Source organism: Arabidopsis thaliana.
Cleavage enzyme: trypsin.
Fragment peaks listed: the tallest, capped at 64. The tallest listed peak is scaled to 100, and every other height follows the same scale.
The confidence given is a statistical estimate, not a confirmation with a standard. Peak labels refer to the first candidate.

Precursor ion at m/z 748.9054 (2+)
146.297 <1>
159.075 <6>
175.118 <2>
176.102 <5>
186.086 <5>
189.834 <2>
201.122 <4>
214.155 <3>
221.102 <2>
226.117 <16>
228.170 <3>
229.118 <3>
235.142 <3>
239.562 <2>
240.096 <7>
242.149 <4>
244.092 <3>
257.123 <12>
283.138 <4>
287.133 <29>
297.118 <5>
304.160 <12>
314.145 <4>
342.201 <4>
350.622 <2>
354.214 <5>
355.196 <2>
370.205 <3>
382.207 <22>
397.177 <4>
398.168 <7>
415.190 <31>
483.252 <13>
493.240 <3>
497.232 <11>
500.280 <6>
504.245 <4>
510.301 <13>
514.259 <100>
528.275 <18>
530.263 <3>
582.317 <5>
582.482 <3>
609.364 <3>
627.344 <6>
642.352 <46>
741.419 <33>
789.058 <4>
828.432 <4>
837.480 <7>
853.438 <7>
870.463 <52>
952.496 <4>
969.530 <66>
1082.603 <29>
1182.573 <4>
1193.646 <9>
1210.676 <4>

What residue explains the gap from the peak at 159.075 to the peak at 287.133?
The gap equals 128.058 and corresponds to glutamine (Q), which has a residue mass of 128.059.

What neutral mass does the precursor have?
1495.796 Da, from (m/z − 1.00728) × 2.

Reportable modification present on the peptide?
No, there is none to report.

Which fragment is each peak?
514.259 = y5; 969.530 = y9; 870.463 = y8; 642.352 = y6; 741.419 = y7; 415.190 = b4; 287.133 = b3; 1082.603 = y10; 382.207 = int. PQGV; 528.275 = b5; 226.117 = int. PQ; 257.123 = int. QQ; 497.232 = y5-NH3; 1193.646 = y11-NH3; 853.438 = y8-NH3; 398.168 = b4-NH3; 627.344 = b6; 159.075 = b2; 500.280 = a5; 354.214 = int. KPQ; 186.086 = int. GQ; 397.177 = b4-H2O; 952.496 = y9-NH3; 242.149 = int. QL; 314.145 = int. GQQ; 283.138 = int. PQG; 1210.676 = y11; 201.122 = int. VE-CO; 342.201 = int. LVE; 214.155 = int. QL-CO; 228.170 = int. VK; 229.118 = int. VE; 370.205 = int. QQL

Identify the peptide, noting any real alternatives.
TGQQLVEVKPQGVN [99%]

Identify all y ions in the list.
y5, y6, y7, y8, y9, y10 and y11.